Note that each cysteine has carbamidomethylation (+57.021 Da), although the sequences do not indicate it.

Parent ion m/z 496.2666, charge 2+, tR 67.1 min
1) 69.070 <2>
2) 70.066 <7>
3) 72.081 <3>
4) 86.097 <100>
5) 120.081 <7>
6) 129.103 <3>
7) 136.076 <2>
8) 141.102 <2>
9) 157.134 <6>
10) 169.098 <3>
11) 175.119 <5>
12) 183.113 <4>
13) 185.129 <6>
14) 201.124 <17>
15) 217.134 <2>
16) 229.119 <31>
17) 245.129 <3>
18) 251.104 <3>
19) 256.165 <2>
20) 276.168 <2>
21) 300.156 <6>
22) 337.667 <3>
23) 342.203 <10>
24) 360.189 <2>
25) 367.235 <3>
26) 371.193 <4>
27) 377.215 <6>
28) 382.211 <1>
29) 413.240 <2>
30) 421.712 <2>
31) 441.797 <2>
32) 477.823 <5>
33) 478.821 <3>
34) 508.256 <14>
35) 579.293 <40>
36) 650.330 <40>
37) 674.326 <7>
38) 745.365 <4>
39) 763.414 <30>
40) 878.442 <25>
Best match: IDLAAMTTR (confident, 99%)
Modifications: none
Chemical formula: C41H74N12O14S
Precursor mass error: +1.8 ppm
Share of listed intensity explained: 84%
Bonds covered: 8 of 8
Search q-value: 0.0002
Source protein: Secreted protein, putative (8051706, B7P1X2)
Location: 81-89
Protein's organism: Ixodes scapularis
Order not fixed by the main ion series: none
Annotation: imm(L/I) at 86.097; int LA-CO at 157.134; y1 at 175.119; int LA at 185.129; a2 at 201.124; b2 at 229.119; int LAA at 256.165; y2 at 276.168; int DLA at 300.156; b3 at 342.203; y3-NH3 at 360.189; int DLAA at 371.193; y3 at 377.215; y7++ at 382.211; b4 at 413.240; y4 at 508.256; y5 at 579.293; y6 at 650.330; y7 at 763.414; y8 at 878.442

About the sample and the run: Saliva collected into 2% pilocarpine-PBS; about 2 µg protein digested in-solution with trypsin in 2 M urea, reduced with TCEP, alkylated with iodoacetamide; nanoflow LC-MS/MS on a Q Exactive; spectral counting (NSAF). The proteins underwent trypsin digestion. Instrument | Q Exactive.